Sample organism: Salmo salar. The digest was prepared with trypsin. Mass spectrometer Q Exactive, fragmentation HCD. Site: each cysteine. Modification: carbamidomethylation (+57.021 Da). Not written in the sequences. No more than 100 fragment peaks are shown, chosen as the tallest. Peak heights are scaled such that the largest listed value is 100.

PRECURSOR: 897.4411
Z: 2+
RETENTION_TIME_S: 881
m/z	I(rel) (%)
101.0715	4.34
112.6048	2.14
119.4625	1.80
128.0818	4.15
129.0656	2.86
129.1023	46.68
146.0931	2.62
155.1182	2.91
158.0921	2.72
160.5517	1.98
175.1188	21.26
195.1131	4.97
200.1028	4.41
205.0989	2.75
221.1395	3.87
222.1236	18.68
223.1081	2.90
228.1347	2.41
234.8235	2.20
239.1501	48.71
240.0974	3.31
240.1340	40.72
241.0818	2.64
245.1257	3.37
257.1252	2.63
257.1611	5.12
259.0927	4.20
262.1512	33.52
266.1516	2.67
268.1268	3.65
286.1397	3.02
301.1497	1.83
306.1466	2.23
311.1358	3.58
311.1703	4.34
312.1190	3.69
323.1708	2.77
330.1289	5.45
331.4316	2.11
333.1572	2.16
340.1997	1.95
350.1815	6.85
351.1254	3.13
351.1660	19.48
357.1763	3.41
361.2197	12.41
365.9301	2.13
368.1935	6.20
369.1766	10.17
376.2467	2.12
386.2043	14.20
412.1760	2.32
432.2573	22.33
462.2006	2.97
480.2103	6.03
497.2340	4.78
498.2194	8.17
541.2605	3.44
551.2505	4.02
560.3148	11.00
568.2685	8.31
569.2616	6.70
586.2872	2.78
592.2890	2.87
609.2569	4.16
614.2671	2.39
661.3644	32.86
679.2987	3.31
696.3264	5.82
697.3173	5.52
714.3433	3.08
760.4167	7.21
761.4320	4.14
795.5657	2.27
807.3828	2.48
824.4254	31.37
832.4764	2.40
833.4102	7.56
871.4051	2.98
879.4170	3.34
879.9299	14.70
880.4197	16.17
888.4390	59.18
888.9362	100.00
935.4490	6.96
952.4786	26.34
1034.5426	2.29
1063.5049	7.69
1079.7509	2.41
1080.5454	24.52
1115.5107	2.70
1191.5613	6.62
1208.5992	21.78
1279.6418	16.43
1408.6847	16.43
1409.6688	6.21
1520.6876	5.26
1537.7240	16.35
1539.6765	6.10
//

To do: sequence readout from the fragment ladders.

The precursor, m/z 897.4411 with charge state 2+, has neutral mass 1792.868 Da.

y ions, from the C-terminus, starting at water plus a proton (19.018):
y1 175.1188: +156.1010 = R
y2 262.1512: +87.0324 = S
y3 361.2197: +99.0685 = V
y4 432.2573: +71.0376 = A
y5 560.3148: +128.0575 = Q
y6 661.3644: +101.0496 = T
y7 824.4254: +163.0610 = Y
y8 952.4786: +128.0532 = Q
y9 1080.5454: +128.0668 = Q
y10 1208.5992: +128.0538 = Q
y11 1279.6418: +71.0426 = A
y12 1408.6847: +129.0429 = E
y13 1537.7240: +129.0393 = E
From the final y ion to the whole peptide (MH+): 256.15 = a mass that would fit K + Q

Reading from the N-terminal end, the b series starts at a proton (1.007):
b2 257.1611: +256.1538 = a mass that would fit K + Q
b3 386.2043: +129.0432 = E
b5 586.2872: +200.0829 = a mass that would fit A + E
b6 714.3433: +128.0561 = Q

Reading, N- to C-terminus: <256.1538>EEAQQQYTQAVSR (unresolved stretches are given as masses).

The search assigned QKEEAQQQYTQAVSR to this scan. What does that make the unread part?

256.1538 = QK (calculated 256.154)
Its calculated mass is 1792.870 Da, and the precursor gives 1792.868.

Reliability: 99%
Fragment ions: [(101.0715, "a1"), (158.0921, "y1-NH3"), (175.1188, "y1"), (200.1028, "internal AQ"), (239.1501, "b2-H2O"), (240.1340, "b2-NH3"), (241.0818, "internal EE-H2O"), (245.1257, "y2-NH3"), (257.1252, "internal QQ"), (257.1611, "b2"), (259.0927, "internal EE"), (262.1512, "y2"), (301.1497, "internal TQA"), (312.1190, "internal EEA-H2O"), (330.1289, "internal EEA"), (361.2197, "y3"), (368.1935, "b3-H2O"), (369.1766, "b3-NH3"), (386.2043, "b3"), (432.2573, "y4"), (497.2340, "b4-H2O"), (498.2194, "b4-NH3"), (560.3148, "y5"), (568.2685, "b5-H2O"), (569.2616, "b5-NH3"), (586.2872, "b5"), (661.3644, "y6"), (696.3264, "b6-H2O"), (697.3173, "b6-NH3"), (714.3433, "b6"), (824.4254, "y7"), (833.4102, "y14++"), (888.4390, "precursor-H2O++"), (888.9362, "precursor-NH3++"), (952.4786, "y8"), (1080.5454, "y9"), (1115.5107, "b9-H2O"), (1208.5992, "y10"), (1279.6418, "y11"), (1408.6847, "y12"), (1520.6876, "y13-NH3"), (1537.7240, "y13")]